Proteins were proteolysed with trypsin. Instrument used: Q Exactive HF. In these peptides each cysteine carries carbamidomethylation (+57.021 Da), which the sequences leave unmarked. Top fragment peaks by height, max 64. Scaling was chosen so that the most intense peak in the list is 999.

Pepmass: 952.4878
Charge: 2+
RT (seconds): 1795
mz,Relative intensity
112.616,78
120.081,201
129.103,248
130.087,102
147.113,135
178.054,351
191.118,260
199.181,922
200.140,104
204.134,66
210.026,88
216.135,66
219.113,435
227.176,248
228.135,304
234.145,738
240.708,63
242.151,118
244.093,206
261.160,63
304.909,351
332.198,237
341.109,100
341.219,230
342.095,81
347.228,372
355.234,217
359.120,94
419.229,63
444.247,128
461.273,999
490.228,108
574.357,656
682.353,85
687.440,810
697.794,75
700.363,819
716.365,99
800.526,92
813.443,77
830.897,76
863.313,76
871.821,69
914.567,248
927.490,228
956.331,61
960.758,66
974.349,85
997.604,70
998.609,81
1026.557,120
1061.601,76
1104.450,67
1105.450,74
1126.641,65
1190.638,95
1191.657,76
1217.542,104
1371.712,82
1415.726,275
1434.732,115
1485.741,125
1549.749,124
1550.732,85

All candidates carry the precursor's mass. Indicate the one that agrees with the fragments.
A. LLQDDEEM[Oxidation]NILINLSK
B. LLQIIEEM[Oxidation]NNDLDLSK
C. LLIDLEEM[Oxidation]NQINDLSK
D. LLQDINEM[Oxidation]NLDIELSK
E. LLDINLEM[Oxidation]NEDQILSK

Answer: A

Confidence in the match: 99%
Matched peaks:
- y1-H2O, 129.103
- y1-NH3, 130.087
- y1, 147.113
- a2, 199.181
- int(NI-CO), 200.140
- y2-H2O, 216.135
- b2, 227.176
- int(NI), 228.135
- y2, 234.145
- int(LQ), 242.151
- int(QD), 244.093
- int(NIL), 341.219
- y3, 347.228
- b3, 355.234
- int(QDD), 359.120
- y4-NH3, 444.247
- y4, 461.273
- y5, 574.357
- y6, 687.440
- y7, 800.526
- y14-NH3^2, 830.897
- y8, 914.567
- y9-CH4SO, 997.604
- y9-CH4SO M+1, 998.609
- y9, 1061.601
- b9, 1104.450
- b9 M+1, 1105.450
- y10-CH4SO, 1126.641
- y10, 1190.638
- b10, 1217.542
- y12, 1434.732
- y13-CH4SO, 1485.741
- y13, 1549.749